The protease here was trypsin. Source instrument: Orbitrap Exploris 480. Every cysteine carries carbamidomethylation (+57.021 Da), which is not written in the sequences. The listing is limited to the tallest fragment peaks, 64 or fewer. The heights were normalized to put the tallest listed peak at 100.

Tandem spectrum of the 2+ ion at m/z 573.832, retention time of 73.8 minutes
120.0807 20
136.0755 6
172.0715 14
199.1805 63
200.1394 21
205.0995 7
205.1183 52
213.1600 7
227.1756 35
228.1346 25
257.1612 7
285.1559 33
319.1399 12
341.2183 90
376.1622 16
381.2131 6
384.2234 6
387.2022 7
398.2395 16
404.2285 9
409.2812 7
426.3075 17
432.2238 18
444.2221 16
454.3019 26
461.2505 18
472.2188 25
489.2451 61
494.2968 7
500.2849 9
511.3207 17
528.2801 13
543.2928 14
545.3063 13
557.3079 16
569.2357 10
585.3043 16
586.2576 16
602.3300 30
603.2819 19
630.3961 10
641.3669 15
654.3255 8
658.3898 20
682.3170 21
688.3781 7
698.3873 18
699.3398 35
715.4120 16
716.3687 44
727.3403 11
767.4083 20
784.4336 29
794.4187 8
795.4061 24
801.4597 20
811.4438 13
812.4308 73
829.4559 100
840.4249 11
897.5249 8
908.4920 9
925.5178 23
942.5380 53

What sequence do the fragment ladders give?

Since the precursor at m/z 573.832 has charge 2+, its neutral mass is 1145.649 Da.

b ladder from the N-terminus, baseline proton = 1.007:
b2 227.1756: +226.1683 = a gap consistent with L/I + L/I
b3 341.2183: +114.0427 = N
b4 454.3019: +113.0836 = L/I
b5 511.3207: +57.0188 = G
b6 658.3898: +147.0691 = F
b7 715.4120: +57.0222 = G
b8 829.4559: +114.0439 = N
b9 942.5380: +113.0821 = L/I
From: last b ion; to: whole peptide (MH+ - H2O); difference: 186.11 = a gap that could be S + V

What the steps support is [gap 226.1683]NLGFGNL[gap 186.11]; they leave the rest open. I and L are not distinguished.

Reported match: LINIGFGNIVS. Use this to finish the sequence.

- LI: calculated 226.168, observed 226.1683
- VS: calculated 186.100, observed 186.11
The whole peptide comes to 1145.644 Da, against 1145.649 measured.

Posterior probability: 99%
Peak assignments: 205.1183 (y2), 227.1756 (b2), 341.2183 (b3), 454.3019 (b4), 511.3207 (b5), 658.3898 (b6), 715.4120 (b7), 829.4559 (b8), 942.5380 (b9), 494.2968 (b5-NH3), 641.3669 (b6-NH3), 698.3873 (b7-NH3), 811.4438 (b8-H2O), 812.4308 (b8-NH3), 925.5178 (b9-NH3), 199.1805 (a2), 426.3075 (a4), 630.3961 (a6), 801.4597 (a8), 172.0715 (internal GN), 200.1394 (internal IN-CO), 213.1600 (internal IV), 228.1346 (internal IN), 285.1559 (internal NIG), 319.1399 (internal FGN), 376.1622 (internal GFGN), 384.2234 (internal GNIV), 398.2395 (internal INIG), 432.2238 (internal NIGF), 120.0807 (Imm-F)